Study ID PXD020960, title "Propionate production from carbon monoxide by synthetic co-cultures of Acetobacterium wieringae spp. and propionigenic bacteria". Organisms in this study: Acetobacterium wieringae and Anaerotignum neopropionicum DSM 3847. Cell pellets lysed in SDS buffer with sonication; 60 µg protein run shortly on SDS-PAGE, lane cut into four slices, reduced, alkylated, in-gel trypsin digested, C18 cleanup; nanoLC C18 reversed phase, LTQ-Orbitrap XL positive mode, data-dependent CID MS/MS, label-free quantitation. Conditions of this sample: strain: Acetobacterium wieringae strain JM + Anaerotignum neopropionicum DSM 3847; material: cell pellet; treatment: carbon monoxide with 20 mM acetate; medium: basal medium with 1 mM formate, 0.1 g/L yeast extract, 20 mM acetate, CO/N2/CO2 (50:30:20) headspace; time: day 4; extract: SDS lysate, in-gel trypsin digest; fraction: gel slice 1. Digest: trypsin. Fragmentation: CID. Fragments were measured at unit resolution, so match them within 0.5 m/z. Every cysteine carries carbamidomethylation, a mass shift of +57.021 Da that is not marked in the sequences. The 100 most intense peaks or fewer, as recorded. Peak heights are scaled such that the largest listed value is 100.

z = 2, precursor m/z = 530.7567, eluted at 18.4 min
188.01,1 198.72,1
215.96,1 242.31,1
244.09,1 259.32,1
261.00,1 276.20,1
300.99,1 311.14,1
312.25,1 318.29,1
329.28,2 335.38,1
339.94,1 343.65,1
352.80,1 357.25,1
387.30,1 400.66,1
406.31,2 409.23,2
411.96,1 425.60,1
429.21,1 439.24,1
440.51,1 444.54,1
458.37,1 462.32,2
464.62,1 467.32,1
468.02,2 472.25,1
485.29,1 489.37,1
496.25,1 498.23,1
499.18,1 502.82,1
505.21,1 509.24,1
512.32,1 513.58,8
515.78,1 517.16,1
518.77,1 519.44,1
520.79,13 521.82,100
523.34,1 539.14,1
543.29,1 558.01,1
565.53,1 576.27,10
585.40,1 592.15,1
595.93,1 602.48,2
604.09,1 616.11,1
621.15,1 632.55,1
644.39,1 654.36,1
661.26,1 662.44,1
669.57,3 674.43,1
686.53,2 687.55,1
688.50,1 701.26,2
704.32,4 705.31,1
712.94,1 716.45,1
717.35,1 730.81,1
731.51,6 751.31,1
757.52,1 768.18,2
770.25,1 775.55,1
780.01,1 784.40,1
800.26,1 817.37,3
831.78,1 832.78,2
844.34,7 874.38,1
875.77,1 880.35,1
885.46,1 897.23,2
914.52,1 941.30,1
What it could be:
1. QDIQNWEK (prob. 99%)
Intensity explained: 53%
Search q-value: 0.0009
Observed mass: 1059.499 Da
Order not shown by the fragments: Q1-D2, W6-K8
Assignments: y3 = 462.32, y4 = 576.27, y5 = 704.32, y6 = 817.37, y6²⁺ = 409.23, b6-NH3 = 768.18, p-H2O²⁺ = 521.82, y5 isotope = 705.31